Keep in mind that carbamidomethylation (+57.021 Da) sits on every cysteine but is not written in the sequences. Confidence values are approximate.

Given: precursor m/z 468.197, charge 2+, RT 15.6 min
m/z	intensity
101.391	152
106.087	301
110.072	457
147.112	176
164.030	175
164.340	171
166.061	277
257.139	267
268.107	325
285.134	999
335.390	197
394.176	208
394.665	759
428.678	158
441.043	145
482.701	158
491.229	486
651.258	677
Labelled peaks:
- 147.11: y1
- 394.18: y3
- 491.23: y4
- 651.26: y5
- 394.67: y6(2+)
- 285.13: b2
- 257.14: a2
- 110.07: imm. H
Putative peptide: FHCPCSK 99%
Modifications: only the fixed ones
Bonds covered: 5 of 6
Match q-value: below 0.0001
Protein: 33 kDa chaperonin (hslO, A0ABM5M3H8)
Measured neutral mass: 934.379 Da
Residues whose order the peaks leave open: C5-S6

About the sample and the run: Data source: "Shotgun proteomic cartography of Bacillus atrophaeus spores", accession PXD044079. Sample origin: Bacillus atrophaeus ATCC 9372. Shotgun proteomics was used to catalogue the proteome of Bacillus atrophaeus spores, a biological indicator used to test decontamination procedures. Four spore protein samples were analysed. Sample conditions: strain: ATCC 9372; material: spores; extract: SDS-PAGE single band, trypsin digest. The peptides result from digestion with trypsin. Instrument of acquisition: Q Exactive HF.